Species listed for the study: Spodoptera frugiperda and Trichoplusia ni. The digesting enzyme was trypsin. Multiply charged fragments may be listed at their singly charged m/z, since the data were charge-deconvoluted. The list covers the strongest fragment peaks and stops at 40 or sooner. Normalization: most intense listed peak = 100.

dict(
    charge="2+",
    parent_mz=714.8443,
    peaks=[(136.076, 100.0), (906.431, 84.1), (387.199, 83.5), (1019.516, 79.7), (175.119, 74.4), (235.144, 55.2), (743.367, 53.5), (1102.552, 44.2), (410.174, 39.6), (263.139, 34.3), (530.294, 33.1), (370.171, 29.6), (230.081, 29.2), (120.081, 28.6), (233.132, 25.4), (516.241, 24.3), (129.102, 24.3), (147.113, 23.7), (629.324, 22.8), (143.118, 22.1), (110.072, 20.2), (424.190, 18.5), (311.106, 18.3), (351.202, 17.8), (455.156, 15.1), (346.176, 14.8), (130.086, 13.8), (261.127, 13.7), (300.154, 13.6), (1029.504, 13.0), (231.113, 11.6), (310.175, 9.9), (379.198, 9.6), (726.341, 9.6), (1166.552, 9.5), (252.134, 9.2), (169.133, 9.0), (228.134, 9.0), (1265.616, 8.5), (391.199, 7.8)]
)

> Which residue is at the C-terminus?
R, arginine.

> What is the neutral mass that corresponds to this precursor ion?
M = (m/z − 1.00728) × 2 = 1427.674 Da.

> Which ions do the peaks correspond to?
175.12 = y1 +R, 387.20 = y3 +PD, 516.24 = y4 +E, 629.32 = y5 +L, 743.37 = y6 +N, 906.43 = y7 +Y, 1019.52 = y8 +L, 1166.55 = y9 +M[+15.9949], 263.14 = b2 +VY, 410.17 = b3 +M[+15.9949], 370.17 = y3-NH3, 726.34 = y6-NH3, 1102.55 = y9-CH4SO, 1265.62 = y10-CH4SO, 346.18 = b3-CH4SO, 235.14 = a2, 228.13 = NL internal, 233.13 = M[+15.9949]L-CO internal, 261.13 = M[+15.9949]L internal, 311.11 = YM[+15.9949] internal, 391.20 = LYN internal, 424.19 = YM[+15.9949]L internal, 136.08 = imm Y

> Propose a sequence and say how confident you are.
1. VYM[+15.9949]LYNLEPDR | firm

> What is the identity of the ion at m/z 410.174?
At m/z 410.174 the ion is b3, which denotes the first 3 residues (VYM), charge 1+.